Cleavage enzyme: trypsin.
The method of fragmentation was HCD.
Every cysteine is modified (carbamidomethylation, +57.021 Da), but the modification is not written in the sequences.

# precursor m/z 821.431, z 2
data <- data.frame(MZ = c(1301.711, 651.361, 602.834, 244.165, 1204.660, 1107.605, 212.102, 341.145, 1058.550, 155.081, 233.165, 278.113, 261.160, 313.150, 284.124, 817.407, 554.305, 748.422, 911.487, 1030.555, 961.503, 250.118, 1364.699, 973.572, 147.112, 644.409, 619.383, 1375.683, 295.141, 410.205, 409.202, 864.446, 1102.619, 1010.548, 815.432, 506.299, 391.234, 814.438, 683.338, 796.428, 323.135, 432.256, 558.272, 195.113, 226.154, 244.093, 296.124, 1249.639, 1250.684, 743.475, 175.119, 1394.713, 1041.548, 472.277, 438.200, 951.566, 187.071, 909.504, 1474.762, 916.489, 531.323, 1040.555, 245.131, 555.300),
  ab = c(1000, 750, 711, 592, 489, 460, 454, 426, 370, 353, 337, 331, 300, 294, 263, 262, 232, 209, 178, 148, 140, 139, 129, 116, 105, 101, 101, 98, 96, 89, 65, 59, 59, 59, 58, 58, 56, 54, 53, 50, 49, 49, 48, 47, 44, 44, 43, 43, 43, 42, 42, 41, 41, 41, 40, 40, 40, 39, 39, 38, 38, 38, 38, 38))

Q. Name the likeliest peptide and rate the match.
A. GPGEPPPTLLEYFPK 99%

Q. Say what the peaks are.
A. 147.11 -> y1; 155.08 -> b2; 187.07 -> GE internal; 195.11 -> PP internal; 212.10 -> b3; 226.15 -> y2-H2O; 244.17 -> y2; 284.12 -> PGE internal; 313.15 -> a4; 323.14 -> b4-H2O; 341.15 -> b4; 391.23 -> y3; 410.21 -> a5; 438.20 -> b5; 506.30 -> PPPTL internal; 602.83 -> y10^2; 619.38 -> PPPTLL internal; 651.36 -> y11^2; 683.34 -> y5; 796.43 -> y6; 909.50 -> y7; 1010.55 -> y8; 1107.61 -> y9; 1204.66 -> y10; 1301.71 -> y11
Looks chimeric with: NYDFETEVLVASVR/2 at m/z 821.41, with 175.12 -> y1; 278.11 -> b2; 432.26 -> y4; 531.32 -> y5; 644.41 -> y6; 743.48 -> y7; 973.57 -> y9; 1364.70 -> y12